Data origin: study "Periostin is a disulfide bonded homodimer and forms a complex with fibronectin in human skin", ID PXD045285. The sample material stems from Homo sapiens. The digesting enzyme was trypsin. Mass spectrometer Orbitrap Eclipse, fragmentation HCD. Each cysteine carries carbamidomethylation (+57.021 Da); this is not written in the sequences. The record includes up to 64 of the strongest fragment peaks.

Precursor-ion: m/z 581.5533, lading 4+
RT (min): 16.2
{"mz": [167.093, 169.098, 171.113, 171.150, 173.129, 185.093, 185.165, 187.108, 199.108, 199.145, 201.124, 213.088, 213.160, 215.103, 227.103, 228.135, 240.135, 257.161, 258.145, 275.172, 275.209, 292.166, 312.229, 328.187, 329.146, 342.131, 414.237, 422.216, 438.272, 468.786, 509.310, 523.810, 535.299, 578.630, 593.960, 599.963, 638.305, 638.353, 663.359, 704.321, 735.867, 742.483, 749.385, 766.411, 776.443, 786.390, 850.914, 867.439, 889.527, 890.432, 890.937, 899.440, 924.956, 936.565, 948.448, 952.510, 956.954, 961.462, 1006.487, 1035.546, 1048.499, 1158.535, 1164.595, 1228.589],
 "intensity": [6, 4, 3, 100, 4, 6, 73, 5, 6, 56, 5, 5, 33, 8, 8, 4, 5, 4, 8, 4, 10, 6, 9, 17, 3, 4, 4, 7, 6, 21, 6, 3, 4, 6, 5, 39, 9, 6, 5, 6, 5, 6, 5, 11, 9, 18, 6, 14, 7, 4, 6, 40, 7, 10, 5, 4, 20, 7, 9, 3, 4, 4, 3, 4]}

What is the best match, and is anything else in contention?
  VVIVDPETNKEM[Oxidation]SVQEAYKK - 99%

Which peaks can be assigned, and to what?
y2+ = 275.209, y3+ = 438.272, y4+ = 509.310, y5+ = 638.353, y6+ = 766.411, y8+ = 952.510, y10+ = 1228.589, y12++ = 735.867, y13++ = 786.390, y14++ = 850.914, y15++ = 899.440, y15+++ = 599.963, y16++ = 956.954, y16+++ = 638.305, y17++ = 1006.487, b2+ = 199.145, b3+ = 312.229, y6-NH3+ = 749.385, y9-CH4SO+ = 1035.546, y10-CH4SO+ = 1164.595, y15-CH4SO++ = 867.439, y15-H2O++ = 890.432, y16-CH4SO++ = 924.956, y16-NH3++ = 948.448, a2+ = 171.150, int SV-H2O = 169.098, int DP-CO = 185.093, int VI-CO = 185.165, int SV = 187.108, int PE-CO = 199.108, int DP = 213.088, int VI = 213.160, int VD = 215.103, int PE = 227.103, int VQ = 228.135, int KE-H2O = 240.135, int KE = 258.145, int YK = 292.166, int IVD = 328.187, int QEA = 329.146, int DPE = 342.131, y15-H2O++ isotope = 890.937

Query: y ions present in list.
y2, y3, y4, y5, y6, y8, y10, y12, y13, y14, y15, y16 and y17.

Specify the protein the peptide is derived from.
Desmoplakin (DSP, P15924), residues 2466 to 2485.